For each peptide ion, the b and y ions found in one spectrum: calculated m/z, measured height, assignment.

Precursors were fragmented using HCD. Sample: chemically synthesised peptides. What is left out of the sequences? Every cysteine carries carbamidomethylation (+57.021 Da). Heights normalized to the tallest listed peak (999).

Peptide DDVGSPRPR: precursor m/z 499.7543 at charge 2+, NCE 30
175.119;40 y1,
231.061;70 b2,
263.166;40 y4^2,
272.172;50 y2,
306.682;10 y5^2,
330.130;20 b3,
335.193;70 y6^2,
384.727;999 y7^2,
387.151;20 b4,
442.241;420 y8^2,
525.326;50 y4,
669.379;80 y6,
727.337;10 b7

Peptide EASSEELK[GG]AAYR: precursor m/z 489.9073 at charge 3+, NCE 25
175.119;60 y1,
201.087;50 b2,
205.113;20 y3^2,
240.632;30 y4^2,
338.182;210 y2,
361.701;500 y5^2,
409.219;380 y3,
418.243;150 y6^2,
480.257;999 y4,
482.764;40 y7^2,
547.285;50 y8^2,
590.801;110 y9^2,
633.236;20 b6,
634.318;130 y10^2,
669.836;20 y11^2,
722.394;100 y5,
746.320;10 b7,
835.478;40 y6,
964.521;20 y7

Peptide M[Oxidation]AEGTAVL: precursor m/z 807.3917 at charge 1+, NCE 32
219.080;999 b2,
231.170;100 y2,
348.122;789 b3,
405.144;210 b4,
506.192;240 b5,
577.229;380 b6,
676.297;180 b7

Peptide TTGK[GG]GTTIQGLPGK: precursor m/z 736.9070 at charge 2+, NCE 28
147.113;50 y1,
203.103;40 b2,
204.134;40 y2,
301.187;999 y3,
414.271;30 y4,
471.293;130 y5,
502.262;140 b4,
530.275;30 b10^2,
559.283;40 b5,
599.351;100 y6,
607.349;70 y11^2,
635.859;190 y12^2,
660.331;20 b6,
686.383;50 y13^2,
712.435;40 y7,
761.379;20 b7,
813.483;70 y8,
874.463;60 b8,
914.531;90 y9,
971.552;480 y10,
1002.521;50 b9,
1059.543;40 b10,
1172.627;300 b11,
1269.680;10 b12,
1270.711;70 y12,
1326.701;10 b13

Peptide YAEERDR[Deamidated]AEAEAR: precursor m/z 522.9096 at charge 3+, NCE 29
175.119;30 y1,
223.622;10 y4^2,
235.108;280 b2,
246.156;160 y2,
323.661;10 y6^2,
364.150;20 b3,
375.199;50 y3,
446.236;190 y4,
461.207;30 b7^2,
537.768;60 y9^2,
575.278;170 y5,
602.289;230 y10^2,
646.315;150 y6,
649.294;90 b5,
666.811;999 y11^2,
702.329;789 y12^2,
764.321;10 b6,
921.406;10 b7,
992.443;10 b8

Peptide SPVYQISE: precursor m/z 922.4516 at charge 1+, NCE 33
148.060;40 y1,
185.092;370 b2,
235.092;190 y2,
284.160;999 b3,
348.177;70 y3,
447.224;480 b4,
476.235;40 y4,
575.282;639 b5,
639.298;20 y5,
688.366;150 b6